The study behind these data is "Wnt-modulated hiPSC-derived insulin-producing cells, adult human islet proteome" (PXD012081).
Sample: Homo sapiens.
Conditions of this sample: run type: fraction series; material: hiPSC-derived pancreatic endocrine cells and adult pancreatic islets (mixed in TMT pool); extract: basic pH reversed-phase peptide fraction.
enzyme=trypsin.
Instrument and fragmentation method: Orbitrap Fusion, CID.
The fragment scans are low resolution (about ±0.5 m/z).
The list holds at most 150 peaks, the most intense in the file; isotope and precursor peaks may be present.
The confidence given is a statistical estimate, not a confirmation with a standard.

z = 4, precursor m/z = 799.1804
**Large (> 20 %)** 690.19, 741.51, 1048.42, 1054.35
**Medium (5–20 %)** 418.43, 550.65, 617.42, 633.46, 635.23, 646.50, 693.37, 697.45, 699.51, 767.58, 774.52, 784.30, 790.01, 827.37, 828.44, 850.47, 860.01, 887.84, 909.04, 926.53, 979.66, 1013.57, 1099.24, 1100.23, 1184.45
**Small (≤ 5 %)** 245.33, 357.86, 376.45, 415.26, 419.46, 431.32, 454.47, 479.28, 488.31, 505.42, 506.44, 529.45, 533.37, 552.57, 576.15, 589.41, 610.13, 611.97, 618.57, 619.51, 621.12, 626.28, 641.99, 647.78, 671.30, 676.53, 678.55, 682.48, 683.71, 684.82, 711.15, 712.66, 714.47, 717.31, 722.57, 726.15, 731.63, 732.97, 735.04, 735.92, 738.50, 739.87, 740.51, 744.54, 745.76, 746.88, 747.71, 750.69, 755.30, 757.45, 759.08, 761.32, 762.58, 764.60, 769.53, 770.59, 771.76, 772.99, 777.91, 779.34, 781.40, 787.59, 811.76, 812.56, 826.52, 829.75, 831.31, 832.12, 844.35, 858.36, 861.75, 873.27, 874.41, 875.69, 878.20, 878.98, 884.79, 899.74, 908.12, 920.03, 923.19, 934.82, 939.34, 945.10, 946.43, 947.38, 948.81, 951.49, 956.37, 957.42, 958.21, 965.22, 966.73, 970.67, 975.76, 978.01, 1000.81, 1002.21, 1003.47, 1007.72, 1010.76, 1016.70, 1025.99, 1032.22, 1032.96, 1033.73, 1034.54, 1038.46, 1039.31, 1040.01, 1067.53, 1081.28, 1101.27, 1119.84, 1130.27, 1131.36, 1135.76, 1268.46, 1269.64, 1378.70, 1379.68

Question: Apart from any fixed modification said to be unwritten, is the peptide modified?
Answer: Yes, it has a TMT 6/10/11-plex tag on the N-terminus and a TMT 6/10/11-plex tag on K9.

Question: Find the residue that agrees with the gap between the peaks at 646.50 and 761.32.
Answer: The gap amounts to 114.82; the matching residue is aspartate (D) at residue mass 115.03.

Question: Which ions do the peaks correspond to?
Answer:
418.43: y4
646.50: y6 +LD
761.32: y7 +D
874.41: y8 +L
550.65: y11(2+) +PGA
711.15: y14(2+) +PSH
1135.76: y21(2+)
1184.45: y22(2+) +P
790.01: y22(3+)
617.42: b4
827.37: b6 +PL
690.19: b9(2+) +PPK[TMT6plex]
979.66: b16(2+)
1048.42: b17(2+) +H
699.51: b17(3+)
850.47: b22(3+)
926.53: b24(3+) +LD
697.45: b5-17
887.84: b14(2+) or b23(3+)
419.46: y4 M+1
618.57: b4 M+1

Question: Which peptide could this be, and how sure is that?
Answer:
1. [TMT6plex]-NSGEPLPPK[TMT6plex]PGPGSPSHPGALDLDGVSR (99%)

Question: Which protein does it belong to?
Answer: SH3 and PX domain-containing protein 2B (SH3PXD2B, A1X283), residues 278 to 305.

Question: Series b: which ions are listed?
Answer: b4, b6, b9, b16, b17, b22 and b24.

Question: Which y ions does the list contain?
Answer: y4, y6, y7, y8, y11, y14, y21 and y22.